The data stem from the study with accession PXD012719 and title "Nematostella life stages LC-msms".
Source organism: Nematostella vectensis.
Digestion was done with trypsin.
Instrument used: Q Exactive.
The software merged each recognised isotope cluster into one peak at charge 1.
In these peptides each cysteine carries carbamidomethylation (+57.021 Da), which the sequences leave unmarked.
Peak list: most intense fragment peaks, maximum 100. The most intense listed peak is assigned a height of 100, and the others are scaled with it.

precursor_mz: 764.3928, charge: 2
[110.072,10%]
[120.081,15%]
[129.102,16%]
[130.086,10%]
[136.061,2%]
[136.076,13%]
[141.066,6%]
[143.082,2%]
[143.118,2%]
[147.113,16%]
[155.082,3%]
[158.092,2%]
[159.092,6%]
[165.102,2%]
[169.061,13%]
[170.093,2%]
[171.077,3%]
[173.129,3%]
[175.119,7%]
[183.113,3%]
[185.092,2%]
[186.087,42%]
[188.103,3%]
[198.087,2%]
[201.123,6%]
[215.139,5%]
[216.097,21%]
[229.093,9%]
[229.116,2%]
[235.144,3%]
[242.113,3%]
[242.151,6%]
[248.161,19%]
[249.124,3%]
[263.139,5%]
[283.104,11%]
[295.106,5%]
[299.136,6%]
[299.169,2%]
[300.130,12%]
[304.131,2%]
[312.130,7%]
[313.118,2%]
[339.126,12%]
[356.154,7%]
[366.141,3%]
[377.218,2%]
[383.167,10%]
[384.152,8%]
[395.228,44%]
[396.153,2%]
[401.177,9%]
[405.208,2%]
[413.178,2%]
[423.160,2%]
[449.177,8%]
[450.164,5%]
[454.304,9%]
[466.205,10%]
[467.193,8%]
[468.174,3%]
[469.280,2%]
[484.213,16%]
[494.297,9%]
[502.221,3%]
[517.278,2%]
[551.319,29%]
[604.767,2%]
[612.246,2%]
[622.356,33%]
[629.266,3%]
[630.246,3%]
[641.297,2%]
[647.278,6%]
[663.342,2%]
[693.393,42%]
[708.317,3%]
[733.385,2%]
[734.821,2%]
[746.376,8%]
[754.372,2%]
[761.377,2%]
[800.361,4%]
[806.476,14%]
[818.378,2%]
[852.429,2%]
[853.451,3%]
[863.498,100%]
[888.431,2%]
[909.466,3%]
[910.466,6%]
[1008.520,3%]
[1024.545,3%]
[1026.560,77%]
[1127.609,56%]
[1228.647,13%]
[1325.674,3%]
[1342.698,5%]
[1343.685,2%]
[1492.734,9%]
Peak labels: 147.113 is y1 +K, 248.161 is y2 +T, 395.228 is y3 +F, 494.297 is y4 +V, 551.319 is y5 +G, 622.356 is y6 +A, 693.393 is y7 +A, 806.476 is y8 +L, 863.498 is y9 +G, 1026.560 is y10 +Y, 1127.609 is y11 +T, 1228.647 is y12 +T, 1342.698 is y13 +N, 186.087 is b2 +AN, 300.130 is b3 +N, 401.177 is b4 +T, 502.221 is b5 +T, 129.102 is y1-H2O, 130.086 is y1-NH3, 377.218 is y3-H2O, 1325.674 is y13-NH3, 663.342 is y13-NH3²⁺, 169.061 is b2-NH3, 283.104 is b3-NH3, 383.167 is b4-H2O, 384.152 is b4-NH3, 484.213 is b5-H2O, 647.278 is b6-H2O, 158.092 is a2, 143.082 is internal AA, 188.103 is internal NT-CO, 198.087 is internal NT-H2O, 216.097 is internal NT, 229.093 is internal NN, 242.151 is internal GLA, 249.124 is internal FT, 299.169 is internal AAGV, 120.081 is imm. F, 136.076 is imm. Y
Best candidate: ANNTTYGLAAGVFTK, very high
Bonds covered: 13 of 14 | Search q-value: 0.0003 | Precursor neutral mass: 1526.771 Da